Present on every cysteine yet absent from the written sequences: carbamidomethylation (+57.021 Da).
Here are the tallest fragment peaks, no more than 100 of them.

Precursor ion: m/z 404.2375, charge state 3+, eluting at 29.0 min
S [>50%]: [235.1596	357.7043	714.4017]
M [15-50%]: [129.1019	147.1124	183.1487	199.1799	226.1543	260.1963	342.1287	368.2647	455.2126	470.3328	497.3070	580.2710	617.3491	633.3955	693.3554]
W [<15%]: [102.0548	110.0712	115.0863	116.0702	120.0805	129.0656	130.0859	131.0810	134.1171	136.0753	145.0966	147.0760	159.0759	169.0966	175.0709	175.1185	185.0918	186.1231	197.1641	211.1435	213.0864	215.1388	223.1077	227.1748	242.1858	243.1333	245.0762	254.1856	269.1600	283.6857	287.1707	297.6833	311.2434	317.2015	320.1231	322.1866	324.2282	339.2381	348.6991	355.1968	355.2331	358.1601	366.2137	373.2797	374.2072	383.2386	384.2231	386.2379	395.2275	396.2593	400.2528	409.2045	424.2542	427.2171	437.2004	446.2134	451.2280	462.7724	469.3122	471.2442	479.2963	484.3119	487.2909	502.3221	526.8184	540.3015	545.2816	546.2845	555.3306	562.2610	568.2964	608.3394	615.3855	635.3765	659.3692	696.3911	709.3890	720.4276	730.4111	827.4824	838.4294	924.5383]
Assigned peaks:
| m/z | ion |
|---|---|
| 129.1019 | y(1)-18 |
| 130.0859 | y(1)-17 |
| 131.0810 | a(2) |
| 147.1124 | y(1) |
| 159.0759 | b(2) |
| 242.1858 | y(2)-18 |
| 260.1963 | y(2) |
| 269.1600 | b(3)-18 |
| 287.1707 | b(3) |
| 297.6833 | b(6)^2+ |
| 339.2381 | int. KPI |
| 342.1287 | int. PDQ[+0.9840] |
| 348.6991 | y(6)-18^2+ |
| 355.1968 | b(7)^2+ |
| 357.7043 | y(6)^2+ |
| 358.1601 | int. DQ[+0.9840]L |
| 366.2137 | b(4)-18 |
| 373.2797 | y(3) |
| 384.2231 | b(4) |
| 396.2593 | int. GKPI |
| 455.2126 | int. IPDQ[+0.9840] |
| 462.7724 | y(8)^2+ |
| 469.3122 | a(5) |
| 471.2442 | int. DQ[+0.9840]LL |
| 479.2963 | b(5)-18 |
| 484.3119 | y(4)-18 |
| 497.3070 | b(5) |
| 502.3221 | y(4) |
| 526.8184 | y(9)^2+ |
| 555.3306 | y(10)^2+ |
| 568.2964 | int. PDQ[+0.9840]LL |
| 617.3491 | y(5) |
| 696.3911 | y(6)-18 |
| 709.3890 | b(7) |
| 714.4017 | y(6) |
| 827.4824 | y(7) |
| 838.4294 | b(8) |
| 924.5383 | y(8) |
Assignment: TGKPIPDQ[+0.9840]LLK
Certainty: 99%
Mods: deamidation on Q8
Formula: C55H95N13O17
Monoisotopic mass: 1209.6969 Da
Error: -5.1 ppm
Matched intensity: 48%
Bond coverage: 10 of 10
Protein: 3-hydroxyanthranilate 3,4-dioxygenase (HAAO, P46952)
Residues: 156-166
Taxon: Homo sapiens
Neutral mass: 1209.691 Da
Stretches of unproven order: none

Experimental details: Derived from Homo sapiens. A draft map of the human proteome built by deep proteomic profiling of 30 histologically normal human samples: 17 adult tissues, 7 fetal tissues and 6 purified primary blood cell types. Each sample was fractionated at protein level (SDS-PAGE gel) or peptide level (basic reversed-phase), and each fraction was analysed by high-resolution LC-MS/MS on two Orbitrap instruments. Conditions of this sample: clinical group: histologically normal; time: adult; material: liver; extract: basic reversed-phase peptide fractionation; method: basic reversed-phase fractionation, LTQ Orbitrap Velos; fraction: 10. Protease: trypsin. Note that fragmentation was by HCD.